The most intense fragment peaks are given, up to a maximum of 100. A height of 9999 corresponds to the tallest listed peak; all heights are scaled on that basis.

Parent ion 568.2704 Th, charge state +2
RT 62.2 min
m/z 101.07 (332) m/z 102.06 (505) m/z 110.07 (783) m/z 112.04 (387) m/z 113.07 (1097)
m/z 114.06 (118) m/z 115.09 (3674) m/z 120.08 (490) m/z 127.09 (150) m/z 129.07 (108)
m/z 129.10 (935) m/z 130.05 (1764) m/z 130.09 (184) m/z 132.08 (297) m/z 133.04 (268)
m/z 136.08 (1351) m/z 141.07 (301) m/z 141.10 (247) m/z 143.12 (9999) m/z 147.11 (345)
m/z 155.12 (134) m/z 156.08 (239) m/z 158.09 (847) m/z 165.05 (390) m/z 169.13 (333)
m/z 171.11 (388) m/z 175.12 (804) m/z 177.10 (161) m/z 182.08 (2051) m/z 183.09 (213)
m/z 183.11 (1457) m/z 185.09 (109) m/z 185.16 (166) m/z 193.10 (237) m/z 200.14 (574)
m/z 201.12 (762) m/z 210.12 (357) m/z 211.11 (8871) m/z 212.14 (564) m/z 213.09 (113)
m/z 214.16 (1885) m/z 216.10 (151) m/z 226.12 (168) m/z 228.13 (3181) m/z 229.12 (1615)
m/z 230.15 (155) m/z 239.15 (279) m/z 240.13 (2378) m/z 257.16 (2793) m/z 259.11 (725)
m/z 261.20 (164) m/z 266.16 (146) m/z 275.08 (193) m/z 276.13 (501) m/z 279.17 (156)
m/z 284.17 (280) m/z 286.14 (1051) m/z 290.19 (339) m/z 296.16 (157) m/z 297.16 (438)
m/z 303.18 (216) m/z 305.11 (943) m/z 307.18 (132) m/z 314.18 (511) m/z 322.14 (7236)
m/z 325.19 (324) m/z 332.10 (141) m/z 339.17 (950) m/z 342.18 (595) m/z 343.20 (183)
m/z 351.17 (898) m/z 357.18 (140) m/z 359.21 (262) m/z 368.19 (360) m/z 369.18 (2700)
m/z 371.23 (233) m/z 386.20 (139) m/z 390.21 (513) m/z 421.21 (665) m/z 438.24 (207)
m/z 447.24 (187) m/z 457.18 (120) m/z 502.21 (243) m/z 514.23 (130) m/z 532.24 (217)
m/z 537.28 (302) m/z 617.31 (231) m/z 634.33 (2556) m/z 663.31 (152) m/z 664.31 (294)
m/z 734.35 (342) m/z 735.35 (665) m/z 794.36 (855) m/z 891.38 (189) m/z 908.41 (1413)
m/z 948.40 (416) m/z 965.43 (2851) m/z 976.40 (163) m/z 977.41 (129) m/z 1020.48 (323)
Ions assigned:
m/z 175.12: y1 +R
m/z 303.18: y2 +Q
m/z 390.21: y3 +S
m/z 537.28: y4 +F
m/z 634.33: y5 +P
m/z 794.36: y6 +C(+57.02)
m/z 908.41: y7 +N
m/z 965.43: y8 +G
m/z 171.11: b1 +(+57.02)-I
m/z 228.13: b2 +G
m/z 342.18: b3 +N
m/z 502.21: b4 +C(+57.02)
m/z 158.09: y1-17
m/z 617.31: y5-17
m/z 891.38: y7-17
m/z 948.40: y8-17
m/z 210.12: b2-18
m/z 143.12: a1
m/z 200.14: a2
m/z 314.18: a3
m/z 332.10: int GNC(+57.02)
m/z 101.07: immonium Q
m/z 120.08: immonium F
m/z 133.04: immonium C(cam)
Ranking:
* (+57.02)-IGNC(+57.02)PFSQR (prob. 85%)
Modifications: carbamidomethylation on the N-terminus and carbamidomethylation on C4 | Elemental formula: C47H74N16O15S | Bonds covered: 8 of 8 | Measured neutral mass: 1134.526 Da

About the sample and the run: Source organism: Homo sapiens. Sample conditions: material: skin stratum corneum (tape strip); clinical group: actinic keratosis lesion. Protease: trypsin. Fragmentation by HCD; spectra measured on Q Exactive.